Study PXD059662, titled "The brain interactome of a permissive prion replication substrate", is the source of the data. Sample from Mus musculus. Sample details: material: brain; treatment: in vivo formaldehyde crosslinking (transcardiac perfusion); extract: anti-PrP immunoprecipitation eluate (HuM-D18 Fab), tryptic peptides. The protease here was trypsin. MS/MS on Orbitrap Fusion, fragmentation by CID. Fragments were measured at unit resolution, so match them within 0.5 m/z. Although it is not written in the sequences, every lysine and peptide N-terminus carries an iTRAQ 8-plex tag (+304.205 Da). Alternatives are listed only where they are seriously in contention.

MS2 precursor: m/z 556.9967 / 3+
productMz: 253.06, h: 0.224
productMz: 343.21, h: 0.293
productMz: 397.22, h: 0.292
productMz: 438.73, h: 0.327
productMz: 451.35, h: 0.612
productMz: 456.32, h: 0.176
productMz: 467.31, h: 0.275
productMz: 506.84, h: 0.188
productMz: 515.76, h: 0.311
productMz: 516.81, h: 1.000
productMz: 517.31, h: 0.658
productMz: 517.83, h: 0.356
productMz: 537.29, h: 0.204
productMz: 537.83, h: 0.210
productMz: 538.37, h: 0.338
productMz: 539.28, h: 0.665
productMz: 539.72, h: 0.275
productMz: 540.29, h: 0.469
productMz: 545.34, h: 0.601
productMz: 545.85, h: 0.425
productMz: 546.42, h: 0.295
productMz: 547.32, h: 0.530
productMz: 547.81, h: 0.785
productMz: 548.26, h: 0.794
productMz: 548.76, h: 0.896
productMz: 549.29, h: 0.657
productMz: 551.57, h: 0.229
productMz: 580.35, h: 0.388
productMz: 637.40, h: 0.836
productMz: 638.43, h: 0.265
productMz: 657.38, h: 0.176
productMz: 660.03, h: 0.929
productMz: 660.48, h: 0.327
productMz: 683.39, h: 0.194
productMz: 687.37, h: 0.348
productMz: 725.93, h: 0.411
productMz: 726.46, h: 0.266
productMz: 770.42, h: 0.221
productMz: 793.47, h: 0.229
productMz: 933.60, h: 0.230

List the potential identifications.
EVMIVGVGEK, 99%

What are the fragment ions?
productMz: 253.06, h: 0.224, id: ?
productMz: 343.21, h: 0.293, id: ?
productMz: 397.22, h: 0.292, id: y5 2+
productMz: 438.73, h: 0.327, id: b5 2+
productMz: 451.35, h: 0.612, id: y1
productMz: 456.32, h: 0.176, id: ?
productMz: 467.31, h: 0.275, id: b6 2+
productMz: 506.84, h: 0.188, id: ?
productMz: 515.76, h: 0.311, id: ?
productMz: 516.81, h: 1.000, id: b7 2+
productMz: 517.31, h: 0.658, id: ?
productMz: 517.83, h: 0.356, id: ?
productMz: 537.29, h: 0.204, id: ?
productMz: 537.83, h: 0.210, id: ?
productMz: 538.37, h: 0.338, id: ?
productMz: 539.28, h: 0.665, id: ?
productMz: 539.72, h: 0.275, id: ?
productMz: 540.29, h: 0.469, id: ?
productMz: 545.34, h: 0.601, id: b8 2+
productMz: 545.85, h: 0.425, id: ?
productMz: 546.42, h: 0.295, id: ?
productMz: 547.32, h: 0.530, id: ?
productMz: 547.81, h: 0.785, id: ?
productMz: 548.26, h: 0.794, id: ?
productMz: 548.76, h: 0.896, id: ?
productMz: 549.29, h: 0.657, id: ?
productMz: 551.57, h: 0.229, id: ?
productMz: 580.35, h: 0.388, id: y2
productMz: 637.40, h: 0.836, id: y3
productMz: 638.43, h: 0.265, id: y3 isotope
productMz: 657.38, h: 0.176, id: ?
productMz: 660.03, h: 0.929, id: ?
productMz: 660.48, h: 0.327, id: ?
productMz: 683.39, h: 0.194, id: ?
productMz: 687.37, h: 0.348, id: ?
productMz: 725.93, h: 0.411, id: ?
productMz: 726.46, h: 0.266, id: ?
productMz: 770.42, h: 0.221, id: ?
productMz: 793.47, h: 0.229, id: y5
productMz: 933.60, h: 0.230, id: b6

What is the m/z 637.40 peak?
The signal at m/z 637.40 corresponds to y3, namely the last 3 residues (GEK), charge 1+.

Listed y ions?
y1, y2, y3 and y5.

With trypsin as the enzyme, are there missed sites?
Missed sites: 0.